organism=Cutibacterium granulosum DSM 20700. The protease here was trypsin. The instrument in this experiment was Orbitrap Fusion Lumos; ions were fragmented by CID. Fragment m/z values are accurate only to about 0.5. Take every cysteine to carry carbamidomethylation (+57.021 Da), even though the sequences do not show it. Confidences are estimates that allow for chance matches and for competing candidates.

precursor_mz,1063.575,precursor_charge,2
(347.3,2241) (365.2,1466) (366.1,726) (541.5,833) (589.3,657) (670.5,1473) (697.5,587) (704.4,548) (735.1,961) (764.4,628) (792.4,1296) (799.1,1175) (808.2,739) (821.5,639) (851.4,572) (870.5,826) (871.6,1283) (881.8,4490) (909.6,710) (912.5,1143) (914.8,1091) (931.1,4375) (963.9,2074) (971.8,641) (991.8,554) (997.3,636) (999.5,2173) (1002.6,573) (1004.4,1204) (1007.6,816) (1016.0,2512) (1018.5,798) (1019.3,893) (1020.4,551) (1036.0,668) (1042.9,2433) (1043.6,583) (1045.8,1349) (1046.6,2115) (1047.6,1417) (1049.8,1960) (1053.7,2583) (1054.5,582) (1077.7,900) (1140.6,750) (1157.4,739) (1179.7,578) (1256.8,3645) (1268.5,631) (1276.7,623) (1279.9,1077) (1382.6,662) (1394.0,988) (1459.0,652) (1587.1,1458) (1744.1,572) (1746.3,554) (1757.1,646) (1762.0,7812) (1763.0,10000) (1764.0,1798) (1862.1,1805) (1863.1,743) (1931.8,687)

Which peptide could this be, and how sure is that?
HKVPGTINTEHLEEGLPVR, probability 0.99

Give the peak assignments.
347.3 b3-H2O, 365.2 b3, 541.5 y5, 670.5 y6, 697.5 y12(2+), 881.8 y16(2+), 912.5 y8, 931.1 y17(2+), 1049.8 y9, 1077.7 b10, 1279.9 y11, 1394.0 y12, 1762.0 y16, 1763.0 y16 M+1

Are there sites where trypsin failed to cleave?
Yes, 1: after K2.

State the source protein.
3-oxoacyl-ACP synthase (H641_00804, U1FGH5), residues 368 to 386 (other genes whose proteins hold it: 1).